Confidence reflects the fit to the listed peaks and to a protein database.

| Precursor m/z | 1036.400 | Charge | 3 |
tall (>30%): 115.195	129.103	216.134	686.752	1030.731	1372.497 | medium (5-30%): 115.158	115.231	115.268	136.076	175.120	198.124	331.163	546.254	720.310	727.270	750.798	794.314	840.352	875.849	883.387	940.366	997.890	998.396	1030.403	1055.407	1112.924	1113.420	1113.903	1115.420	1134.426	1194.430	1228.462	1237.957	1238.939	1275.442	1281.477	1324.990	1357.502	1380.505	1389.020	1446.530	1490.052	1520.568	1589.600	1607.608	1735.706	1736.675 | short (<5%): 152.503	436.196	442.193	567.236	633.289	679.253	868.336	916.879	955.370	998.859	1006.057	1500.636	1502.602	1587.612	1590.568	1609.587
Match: KSDQSSSYDDDEYSKPC(cam)C(cam)DLC(cam)MC(cam)TR (99%)
Chemical formula: C121H187N35O51S5
Calculated monoisotopic mass: 3106.1719 Da
Intensity explained: 74%
Backbone bonds with an ion: 23 of 24
Explained peaks: Imm-Y 136.076; y1 175.120; b2-18 198.124; b2 216.134; b3 331.163; y3 436.196; b8^2 442.193; b5 546.254; y4 567.236; b6 633.289; b12^2 679.253; y10^2 686.752; b7 720.310; y5 727.270; y11^2 750.798; y12^2 794.314; y6 840.352; b15^2 868.336; y13^2 875.849; b8 883.387; b16^2 916.879; y14^2 940.366; y7 955.370; y15^2 997.890; b9 998.396; precursor-18^3 1030.403; precursor-17^3 1030.731; y16^2 1055.407; y17^2 1112.924; b10 1113.420; y8 1115.420; b19^2 1134.426; y18^2 1194.430; b11 1228.462; y19^2 1237.957; y9 1275.442; y20^2 1281.477; y21^2 1324.990; b12 1357.502; y10 1372.497; y22-17^2 1380.505; y22^2 1389.020; y23^2 1446.530; y24^2 1490.052; b13 1520.568; y12 1587.612; b14-18 1589.600; b14-17 1590.568; b14 1607.608; b15 1735.706

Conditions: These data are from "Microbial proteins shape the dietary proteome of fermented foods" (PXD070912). Recorded for this sample: material: tempeh; extract: SDS lysate, S-Trap tryptic peptides. Proteins were cut into peptides with trypsin. Spectra from Orbitrap Exploris 480, fragmentation method HCD.